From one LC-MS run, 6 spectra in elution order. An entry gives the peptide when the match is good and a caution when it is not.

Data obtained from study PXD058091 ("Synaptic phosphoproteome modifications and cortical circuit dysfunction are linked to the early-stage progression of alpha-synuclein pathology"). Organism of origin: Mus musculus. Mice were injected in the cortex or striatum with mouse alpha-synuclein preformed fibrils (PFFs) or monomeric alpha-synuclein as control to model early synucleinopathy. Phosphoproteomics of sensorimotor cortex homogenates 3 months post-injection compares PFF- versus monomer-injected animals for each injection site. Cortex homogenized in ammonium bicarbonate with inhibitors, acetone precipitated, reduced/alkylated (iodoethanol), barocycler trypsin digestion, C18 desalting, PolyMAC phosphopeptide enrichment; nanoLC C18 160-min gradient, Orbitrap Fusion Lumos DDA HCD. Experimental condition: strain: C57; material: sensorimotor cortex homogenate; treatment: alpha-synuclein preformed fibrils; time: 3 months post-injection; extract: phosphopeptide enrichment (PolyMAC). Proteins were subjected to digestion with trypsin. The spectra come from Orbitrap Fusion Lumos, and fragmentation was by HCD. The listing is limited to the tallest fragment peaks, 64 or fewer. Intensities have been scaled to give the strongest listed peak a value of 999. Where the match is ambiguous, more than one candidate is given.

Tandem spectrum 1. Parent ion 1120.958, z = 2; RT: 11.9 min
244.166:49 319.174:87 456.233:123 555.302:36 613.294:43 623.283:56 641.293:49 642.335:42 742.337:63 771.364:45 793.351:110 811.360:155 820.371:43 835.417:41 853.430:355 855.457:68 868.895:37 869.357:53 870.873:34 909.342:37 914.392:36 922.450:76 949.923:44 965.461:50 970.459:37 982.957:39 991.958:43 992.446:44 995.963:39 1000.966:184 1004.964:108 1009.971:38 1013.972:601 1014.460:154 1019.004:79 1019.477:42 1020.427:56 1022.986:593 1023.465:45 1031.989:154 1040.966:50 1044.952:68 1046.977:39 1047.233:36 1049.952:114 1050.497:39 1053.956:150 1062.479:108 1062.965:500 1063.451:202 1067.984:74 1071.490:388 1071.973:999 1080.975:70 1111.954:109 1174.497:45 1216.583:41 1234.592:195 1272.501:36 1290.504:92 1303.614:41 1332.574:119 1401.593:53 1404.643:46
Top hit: DSLSTHTS[+79.9663]PSQS[+79.9663]PNSVHGSR, high, 98%
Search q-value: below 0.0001
Precursor neutral mass: 2239.901 Da
Fragment assignments:
244.166 49 ?
319.174 87 y3
456.233 123 y4
555.302 36 y5
613.294 43 a6
623.283 56 b6-H2O
641.293 49 b6
642.335 42 y6
742.337 63 b7
771.364 45 ?
793.351 110 ?
811.360 155 b8-H3PO4
820.371 43 ?
835.417 41 y8-H2O
853.430 355 y8
855.457 68 ?
868.895 37 ?
869.357 53 ?
870.873 34 y16-H3PO4^2
909.342 37 b8
914.392 36 y17-H3PO4^2
922.450 76 y9-H3PO4
949.923 44 ?
965.461 50 ?
970.459 37 ?
982.957 39 ?
991.958 43 ?
992.446 44 ?
995.963 39 ?
1000.966 184 ?
1004.964 108 ?
1009.971 38 ?
1013.972 601 ?
1014.460 154 y19-H3PO4^2
1019.004 79 ?
1019.477 42 ?
1020.427 56 y9
1022.986 593 ?
1023.465 45 ?
1031.989 154 ?
1040.966 50 ?
1044.952 68 ?
1046.977 39 ?
1047.233 36 ?
1049.952 114 ?
1050.497 39 ?
1053.956 150 ?
1062.479 108 ?
1062.965 500 ?
1063.451 202 y19^2
1067.984 74 ?
1071.490 388 ?
1071.973 999 precursor-H3PO4^2
1080.975 70 ?
1111.954 109 precursor-H2O^2
1174.497 45 ?
1216.583 41 ?
1234.592 195 y12-H3PO4
1272.501 36 ?
1290.504 92 b12-H3PO4
1303.614 41 ?
1332.574 119 y12
1401.593 53 y13-H3PO4
1404.643 46 ?

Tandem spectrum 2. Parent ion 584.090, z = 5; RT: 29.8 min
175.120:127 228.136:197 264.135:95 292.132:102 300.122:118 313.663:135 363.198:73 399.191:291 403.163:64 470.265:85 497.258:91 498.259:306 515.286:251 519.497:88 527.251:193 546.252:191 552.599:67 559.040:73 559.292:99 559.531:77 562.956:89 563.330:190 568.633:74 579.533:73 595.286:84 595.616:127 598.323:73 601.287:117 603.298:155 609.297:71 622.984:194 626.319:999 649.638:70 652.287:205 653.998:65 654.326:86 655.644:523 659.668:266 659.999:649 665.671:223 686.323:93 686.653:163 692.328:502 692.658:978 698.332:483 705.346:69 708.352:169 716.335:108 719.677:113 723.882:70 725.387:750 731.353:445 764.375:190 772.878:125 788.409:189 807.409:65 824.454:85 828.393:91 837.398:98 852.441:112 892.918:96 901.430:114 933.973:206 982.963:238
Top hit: VPSDVQVVQYQELKPDHSHS[+79.9663]PYKR, fairly high, 85%; alternatively VPSDVQVVQYQELKPDHS[+79.9663]HSPYKR, very low, 15%
Positional isomers that this scan does not fully resolve.
Precursor neutral mass: 2915.414 Da
Fragment assignments under the best match:
175.120 127 y1
228.136 197 internal VQ
264.135 95 internal QY-CO
292.132 102 internal QY
300.122 118 internal PSD
313.663 135 ?
363.198 73 ?
399.191 291 b4
403.163 64 ?
470.265 85 a5
497.258 91 y8-H3PO4^2
498.259 306 b5
515.286 251 ?
519.497 88 ?
527.251 193 internal PSDVQ
546.252 191 y8^2
552.599 67 ?
559.040 73 ?
559.292 99 ?
559.531 77 ?
562.956 89 ?
563.330 190 y4
568.633 74 ?
579.533 73 ?
595.286 84 ?
595.616 127 ?
598.323 73 a6
601.287 117 y14^3
603.298 155 y10-H3PO4^2
609.297 71 b6-NH3
622.984 194 ?
626.319 999 b6
649.638 70 ?
652.287 205 y10^2
653.998 65 ?
654.326 86 ?
655.644 523 y15^3
659.668 266 ?
659.999 649 ?
665.671 223 ?
686.323 93 ?
686.653 163 ?
692.328 502 ?
692.658 978 ?
698.332 483 y16^3
705.346 69 ?
708.352 169 ?
716.335 108 y11^2
719.677 113 ?
723.882 70 y12-H3PO4^2
725.387 750 b7
731.353 445 y17^3
764.375 190 y18^3
772.878 125 y12^2
788.409 189 y13-H3PO4^2
807.409 65 ?
824.454 85 b8
828.393 91 y13-H2O^2
837.398 98 y13^2
852.441 112 y14-H3PO4^2
892.918 96 y14-NH3^2
901.430 114 y14^2
933.973 206 y15-H3PO4^2
982.963 238 y15^2

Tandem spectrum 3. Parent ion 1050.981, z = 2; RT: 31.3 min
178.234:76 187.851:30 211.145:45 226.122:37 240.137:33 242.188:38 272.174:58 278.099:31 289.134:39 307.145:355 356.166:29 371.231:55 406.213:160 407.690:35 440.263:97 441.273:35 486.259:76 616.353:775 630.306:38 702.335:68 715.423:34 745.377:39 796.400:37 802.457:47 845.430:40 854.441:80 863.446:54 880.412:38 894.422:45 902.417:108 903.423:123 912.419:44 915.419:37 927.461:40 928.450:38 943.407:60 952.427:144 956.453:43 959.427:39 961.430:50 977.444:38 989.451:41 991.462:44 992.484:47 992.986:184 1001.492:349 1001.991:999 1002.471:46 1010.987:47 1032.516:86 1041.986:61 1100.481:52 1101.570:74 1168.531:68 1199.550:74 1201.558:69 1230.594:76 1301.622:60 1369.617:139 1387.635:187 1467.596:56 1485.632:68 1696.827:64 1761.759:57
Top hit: LKEDSEAEST[+79.9663]ESVPLVC[+57.0215]K, fairly high, 85%; alternatively LKEDSEAES[+79.9663]TESVPLVC[+57.0215]K, very low, 10%
Positional isomers that this scan does not fully resolve.
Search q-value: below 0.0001
Precursor neutral mass: 2099.947 Da
Fragment assignments under the best match:
178.234 76 ?
187.851 30 ?
211.145 45 internal PL
226.122 37 ?
240.137 33 ?
242.188 38 b2
272.174 58 ?
278.099 31 ?
289.134 39 y2-H2O
307.145 355 y2
356.166 29 ?
371.231 55 b3
406.213 160 y3
407.690 35 ?
440.263 97 ?
441.273 35 ?
486.259 76 b4
616.353 775 y5
630.306 38 ?
702.335 68 b6
715.423 34 y6
745.377 39 ?
796.400 37 ?
802.457 47 y7
845.430 40 ?
854.441 80 ?
863.446 54 ?
880.412 38 ?
894.422 45 ?
902.417 108 b8
903.423 123 b8 isotope
912.419 44 ?
915.419 37 ?
927.461 40 ?
928.450 38 ?
943.407 60 ?
952.427 144 ?
956.453 43 ?
959.427 39 ?
961.430 50 ?
977.444 38 ?
989.451 41 b9
991.462 44 ?
992.484 47 ?
992.986 184 ?
1001.492 349 ?
1001.991 999 precursor-H3PO4^2
1002.471 46 ?
1010.987 47 ?
1032.516 86 ?
1041.986 61 ?
1100.481 52 ?
1101.570 74 y10-H3PO4
1168.531 68 ?
1199.550 74 y10
1201.558 69 ?
1230.594 76 ?
1301.622 60 ?
1369.617 139 ?
1387.635 187 b13-H3PO4
1467.596 56 b13-H2O
1485.632 68 ?
1696.827 64 b16-H3PO4
1761.759 57 ?

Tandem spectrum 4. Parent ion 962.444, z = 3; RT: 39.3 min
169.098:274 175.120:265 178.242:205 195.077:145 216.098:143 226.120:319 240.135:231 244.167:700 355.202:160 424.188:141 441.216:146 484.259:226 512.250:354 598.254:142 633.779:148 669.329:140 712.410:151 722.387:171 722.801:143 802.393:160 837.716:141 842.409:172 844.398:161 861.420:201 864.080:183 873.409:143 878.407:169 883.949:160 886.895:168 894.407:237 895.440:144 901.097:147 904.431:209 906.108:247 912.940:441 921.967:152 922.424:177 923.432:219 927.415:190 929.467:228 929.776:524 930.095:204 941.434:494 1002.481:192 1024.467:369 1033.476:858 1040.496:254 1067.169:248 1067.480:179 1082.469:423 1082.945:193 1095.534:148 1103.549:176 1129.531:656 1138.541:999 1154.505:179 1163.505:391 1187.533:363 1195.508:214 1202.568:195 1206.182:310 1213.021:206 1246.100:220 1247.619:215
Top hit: APQSGAPLPSS[+79.9663]GNEQHSSASIFEHVDR, medium, 70%; alternatively APQSGAPLPSSGNEQHS[+79.9663]SASIFEHVDR, very low, 10%; alternatively APQSGAPLPSSGNEQHSS[+79.9663]ASIFEHVDR, very low, 10%
Positional isomers that this scan does not fully resolve.
Precursor neutral mass: 2884.310 Da
Fragment assignments under the best match:
169.098 274 b2
175.120 265 y1
178.242 205 ?
195.077 145 ?
216.098 143 internal SGA
226.120 319 internal GAP
240.135 231 ?
244.167 700 ?
355.202 160 ?
424.188 141 b5-NH3
441.216 146 b5
484.259 226 ?
512.250 354 b6
598.254 142 ?
633.779 148 ?
669.329 140 ?
712.410 151 ?
722.387 171 b8
722.801 143 ?
802.393 160 y6
837.716 141 ?
842.409 172 ?
844.398 161 ?
861.420 201 ?
864.080 183 ?
873.409 143 ?
878.407 169 y15^2
883.949 160 ?
886.895 168 ?
894.407 237 ?
895.440 144 ?
901.097 147 ?
904.431 209 ?
906.108 247 ?
912.940 441 ?
921.967 152 ?
922.424 177 ?
923.432 219 ?
927.415 190 ?
929.467 228 ?
929.776 524 precursor-H3PO4^3
930.095 204 ?
941.434 494 y17-H3PO4^2
1002.481 192 ?
1024.467 369 ?
1033.476 858 y19-H3PO4^2
1040.496 254 ?
1067.169 248 ?
1067.480 179 ?
1082.469 423 y19^2
1082.945 193 ?
1095.534 148 ?
1103.549 176 ?
1129.531 656 ?
1138.541 999 y21-H3PO4^2
1154.505 179 ?
1163.505 391 ?
1187.533 363 y21^2
1195.508 214 ?
1202.568 195 y23-H3PO4^2
1206.182 310 ?
1213.021 206 ?
1246.100 220 y24-H3PO4^2
1247.619 215 y11

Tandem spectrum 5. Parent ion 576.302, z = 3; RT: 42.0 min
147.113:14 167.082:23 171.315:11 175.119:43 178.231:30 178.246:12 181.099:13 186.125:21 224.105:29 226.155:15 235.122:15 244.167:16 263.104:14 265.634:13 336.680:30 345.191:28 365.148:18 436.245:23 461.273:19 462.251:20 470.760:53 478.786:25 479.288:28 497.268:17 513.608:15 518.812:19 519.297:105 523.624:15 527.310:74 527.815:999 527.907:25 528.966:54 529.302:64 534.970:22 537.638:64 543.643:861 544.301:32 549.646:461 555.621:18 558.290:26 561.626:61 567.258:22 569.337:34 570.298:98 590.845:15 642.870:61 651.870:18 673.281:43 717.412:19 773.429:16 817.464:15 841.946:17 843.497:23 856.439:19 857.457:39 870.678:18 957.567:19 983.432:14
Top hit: TSRFT[+79.9663]PPAFIRPTR, fairly high, 90%
Precursor neutral mass: 1725.884 Da
Fragment assignments:
147.113 14 ?
167.082 23 ?
171.315 11 ?
175.119 43 y1
178.231 30 ?
178.246 12 ?
181.099 13 ?
186.125 21 ?
224.105 29 ?
226.155 15 ?
235.122 15 ?
244.167 16 ?
263.104 14 ?
265.634 13 ?
336.680 30 b6-H3PO4^2
345.191 28 b3
365.148 18 ?
436.245 23 ?
461.273 19 ?
462.251 20 ?
470.760 53 ?
478.786 25 ?
479.288 28 y8^2
497.268 17 ?
513.608 15 y12^3
518.812 19 y9-H2O^2
519.297 105 y9-NH3^2
523.624 15 ?
527.310 74 ?
527.815 999 y9^2
527.907 25 ?
528.966 54 ?
529.302 64 ?
534.970 22 ?
537.638 64 ?
543.643 861 precursor-H3PO4^3
544.301 32 ?
549.646 461 ?
555.621 18 ?
558.290 26 ?
561.626 61 ?
567.258 22 ?
569.337 34 y10-H3PO4^2
570.298 98 precursor-H2O^3
590.845 15 ?
642.870 61 y11-H3PO4^2
651.870 18 ?
673.281 43 b5
717.412 19 ?
773.429 16 ?
817.464 15 ?
841.946 17 ?
843.497 23 y7-NH3
856.439 19 ?
857.457 39 ?
870.678 18 ?
957.567 19 y8
983.432 14 ?

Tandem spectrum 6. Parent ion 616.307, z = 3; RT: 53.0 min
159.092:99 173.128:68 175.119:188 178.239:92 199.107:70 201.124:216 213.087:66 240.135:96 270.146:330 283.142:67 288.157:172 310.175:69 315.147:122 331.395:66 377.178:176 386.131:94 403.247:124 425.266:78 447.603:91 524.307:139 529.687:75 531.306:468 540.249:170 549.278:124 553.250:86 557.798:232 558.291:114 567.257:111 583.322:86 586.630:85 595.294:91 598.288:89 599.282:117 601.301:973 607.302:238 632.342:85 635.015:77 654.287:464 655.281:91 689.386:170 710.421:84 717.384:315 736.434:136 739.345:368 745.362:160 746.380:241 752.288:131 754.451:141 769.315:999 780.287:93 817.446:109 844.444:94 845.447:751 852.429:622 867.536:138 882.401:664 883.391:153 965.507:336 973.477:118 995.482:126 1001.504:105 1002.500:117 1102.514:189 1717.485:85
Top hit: KVTSS[+79.9663]GVLLLDNYSDR, low, 45%; alternatively KVTS[+79.9663]SGVLLLDNYSDR, low, 40%; alternatively KVT[+79.9663]SSGVLLLDNYSDR, very low, 15%
Positional isomers that this scan does not fully resolve.
Precursor neutral mass: 1845.899 Da
Fragment assignments under the best match:
159.092 99 ?
173.128 68 ?
175.119 188 y1
178.239 92 ?
199.107 70 ?
201.124 216 ?
213.087 66 ?
240.135 96 ?
270.146 330 internal VTS-H2O
283.142 67 ?
288.157 172 internal VTS
310.175 69 ?
315.147 122 ?
331.395 66 ?
377.178 176 y3
386.131 94 ?
403.247 124 ?
425.266 78 ?
447.603 91 ?
524.307 139 ?
529.687 75 ?
531.306 468 ?
540.249 170 y4
549.278 124 ?
553.250 86 ?
557.798 232 ?
558.291 114 ?
567.257 111 ?
583.322 86 ?
586.630 85 ?
595.294 91 ?
598.288 89 ?
599.282 117 ?
601.301 973 ?
607.302 238 ?
632.342 85 ?
635.015 77 ?
654.287 464 y5
655.281 91 ?
689.386 170 ?
710.421 84 ?
717.384 315 ?
736.434 136 ?
739.345 368 b7
745.362 160 ?
746.380 241 ?
752.288 131 y6-NH3
754.451 141 b8-H3PO4
769.315 999 y6
780.287 93 ?
817.446 109 ?
844.444 94 ?
845.447 751 ?
852.429 622 b8
867.536 138 b9-H3PO4
882.401 664 y7
883.391 153 ?
965.507 336 b9
973.477 118 ?
995.482 126 y8
1001.504 105 ?
1002.500 117 ?
1102.514 189 ?
1717.485 85 ?